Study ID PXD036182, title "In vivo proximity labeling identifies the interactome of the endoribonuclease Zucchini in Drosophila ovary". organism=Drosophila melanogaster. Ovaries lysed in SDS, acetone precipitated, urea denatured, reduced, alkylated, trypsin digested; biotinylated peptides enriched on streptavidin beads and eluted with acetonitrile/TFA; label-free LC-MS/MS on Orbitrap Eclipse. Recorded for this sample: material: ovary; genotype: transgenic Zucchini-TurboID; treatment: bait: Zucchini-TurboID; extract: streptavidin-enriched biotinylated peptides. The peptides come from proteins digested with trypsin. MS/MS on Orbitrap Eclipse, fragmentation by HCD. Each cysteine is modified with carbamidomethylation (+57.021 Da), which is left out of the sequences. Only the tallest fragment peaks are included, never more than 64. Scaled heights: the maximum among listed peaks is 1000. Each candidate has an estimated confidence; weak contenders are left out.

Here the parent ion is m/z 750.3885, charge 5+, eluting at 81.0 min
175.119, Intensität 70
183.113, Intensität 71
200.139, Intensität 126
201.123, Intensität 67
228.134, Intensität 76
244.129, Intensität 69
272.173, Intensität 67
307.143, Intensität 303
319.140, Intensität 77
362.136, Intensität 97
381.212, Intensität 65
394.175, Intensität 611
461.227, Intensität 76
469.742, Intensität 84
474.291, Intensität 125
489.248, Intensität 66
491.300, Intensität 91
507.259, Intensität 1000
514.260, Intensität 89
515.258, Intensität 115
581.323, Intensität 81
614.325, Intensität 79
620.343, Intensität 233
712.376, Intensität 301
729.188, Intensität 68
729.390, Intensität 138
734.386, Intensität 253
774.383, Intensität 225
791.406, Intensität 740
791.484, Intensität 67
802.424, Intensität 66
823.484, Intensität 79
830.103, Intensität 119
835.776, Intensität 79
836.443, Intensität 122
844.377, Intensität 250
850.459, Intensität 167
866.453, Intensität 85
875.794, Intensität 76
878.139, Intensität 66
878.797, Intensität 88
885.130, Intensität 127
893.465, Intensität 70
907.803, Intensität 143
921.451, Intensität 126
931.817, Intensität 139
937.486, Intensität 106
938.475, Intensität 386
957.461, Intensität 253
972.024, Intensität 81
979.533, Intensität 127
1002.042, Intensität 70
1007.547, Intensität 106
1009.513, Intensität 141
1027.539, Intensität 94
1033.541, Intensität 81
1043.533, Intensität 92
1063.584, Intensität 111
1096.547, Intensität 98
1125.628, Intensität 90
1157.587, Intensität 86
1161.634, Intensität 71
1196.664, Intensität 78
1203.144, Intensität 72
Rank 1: SGVGNVFIKNLDRAIDNKAIYDTFSAFGNILSCK
Certainty: 90%
Calculated mass: 3746.9090 Da; Bonds covered: 14 of 33; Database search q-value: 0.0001; Protein: Polyadenylate-binding protein (pAbp, P21187); Taxon: Drosophila melanogaster; Neutral mass: 3746.906 Da; Order not shown by the fragments: S1-V3, G4-V6, F7-D16, N17-I20, Y21-T23, C33-K34
Explained peaks:
507.26  y4
791.41  y7
394.18  y3
938.48  y8
307.14  y2
734.39  y6
620.34  y5
774.38  y7-NH3
850.46  b16(2+)
1009.51  y9
921.45  y8-NH3
200.14  int. KA
1063.58  b20(2+)
937.49  b26(3+)
1096.55  y10
1043.53  b29(3+)
514.26  b6
469.74  y8(2+)
835.78  b23(3+)
614.33  b12-NH3(2+)
319.14  int. FGN
461.23  y8-NH3(2+)
228.13  int. NL
183.11  int. LS-H2O
244.13  b3
201.12  int. LS
489.25  y4-H2O